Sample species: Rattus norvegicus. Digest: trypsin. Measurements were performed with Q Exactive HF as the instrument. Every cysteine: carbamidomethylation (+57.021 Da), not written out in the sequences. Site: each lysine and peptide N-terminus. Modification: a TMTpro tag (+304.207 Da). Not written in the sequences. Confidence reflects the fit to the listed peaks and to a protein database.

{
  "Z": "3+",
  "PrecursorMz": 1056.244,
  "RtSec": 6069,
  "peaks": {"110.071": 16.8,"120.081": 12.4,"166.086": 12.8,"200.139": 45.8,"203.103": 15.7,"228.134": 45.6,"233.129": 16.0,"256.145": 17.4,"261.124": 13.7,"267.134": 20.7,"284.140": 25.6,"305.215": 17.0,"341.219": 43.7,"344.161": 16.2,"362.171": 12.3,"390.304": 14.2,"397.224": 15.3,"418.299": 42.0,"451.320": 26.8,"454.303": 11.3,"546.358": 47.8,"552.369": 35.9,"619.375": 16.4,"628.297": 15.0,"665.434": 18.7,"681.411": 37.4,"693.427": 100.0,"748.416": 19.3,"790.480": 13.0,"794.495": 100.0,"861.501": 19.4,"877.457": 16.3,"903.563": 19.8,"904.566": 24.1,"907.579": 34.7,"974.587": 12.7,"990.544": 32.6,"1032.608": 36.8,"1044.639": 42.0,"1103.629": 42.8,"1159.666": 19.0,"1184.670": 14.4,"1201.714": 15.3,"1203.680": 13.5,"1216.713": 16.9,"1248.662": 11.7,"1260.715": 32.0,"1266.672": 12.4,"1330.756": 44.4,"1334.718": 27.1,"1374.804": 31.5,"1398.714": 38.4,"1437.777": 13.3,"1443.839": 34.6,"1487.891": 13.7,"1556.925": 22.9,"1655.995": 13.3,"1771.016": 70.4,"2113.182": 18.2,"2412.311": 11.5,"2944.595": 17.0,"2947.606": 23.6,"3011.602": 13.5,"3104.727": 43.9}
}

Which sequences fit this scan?
#1 IQFPIEM[Oxidation]SMPWILTDHILETK (0.99)

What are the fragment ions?
451.320 → y1
552.369 → y2
681.411 → y3
794.495 → y4
907.579 → y5
1044.639 → y6
1159.666 → y7
1260.715 → y8
418.299 → b1
546.358 → b2
693.427 → b3
790.480 → b4
903.563 → b5
1032.608 → b6
1266.672 → b8
1248.662 → b8-H2O
390.304 → a1
665.434 → a3
397.224 → PWI internal
110.071 → Imm-H
120.081 → Imm-F
305.215 → tag ion

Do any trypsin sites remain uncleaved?
Zero missed sites.

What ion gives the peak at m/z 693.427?
m/z 693.427: b3, the first 3 residues (IQF), charge 1+.